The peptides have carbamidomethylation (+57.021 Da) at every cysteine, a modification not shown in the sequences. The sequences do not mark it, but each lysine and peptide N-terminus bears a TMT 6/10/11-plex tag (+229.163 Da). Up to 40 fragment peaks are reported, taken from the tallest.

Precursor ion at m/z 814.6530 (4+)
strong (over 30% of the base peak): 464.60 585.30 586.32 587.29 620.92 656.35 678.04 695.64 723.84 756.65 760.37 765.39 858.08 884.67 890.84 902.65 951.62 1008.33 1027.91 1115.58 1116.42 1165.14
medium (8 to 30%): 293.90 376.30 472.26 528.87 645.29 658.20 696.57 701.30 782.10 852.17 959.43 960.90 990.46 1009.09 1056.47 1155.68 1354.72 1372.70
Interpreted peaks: [(645.29, "y5"), (760.37, "y6"), (1155.68, "y9"), (951.62, "y16++"), (1008.33, "y17++"), (472.26, "b2"), (656.35, "b4"), (1056.47, "b9"), (528.87, "b9++"), (1354.72, "b12"), (959.43, "y17-H3PO4++"), (902.65, "y16-H3PO4++ or y15++")]
Best candidate: ELPSQASGGLANPPPVNLEDS(ph)LDEDLIR
Probability correct: 0.90
Elemental formula: C134[13C]4H225N35[15N]O52P; Theoretical neutral mass: 3254.5911 Da; Error: -2.5 ppm; Intensity explained: 28%; Measured neutral mass: 3254.583 Da

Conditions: The sample material stems from Homo sapiens. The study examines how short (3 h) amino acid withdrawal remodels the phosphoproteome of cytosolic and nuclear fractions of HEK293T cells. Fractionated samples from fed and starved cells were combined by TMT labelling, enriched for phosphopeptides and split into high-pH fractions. Conditions of this sample: strain: HEK293T; material: cells; extract: phosphopeptide enrichment (Fe-NTA); fraction: 4. Proteolytic enzyme: trypsin. Recorded with CID fragmentation (instrument: Orbitrap Fusion Lumos). Fragment m/z values are accurate only to about 0.5.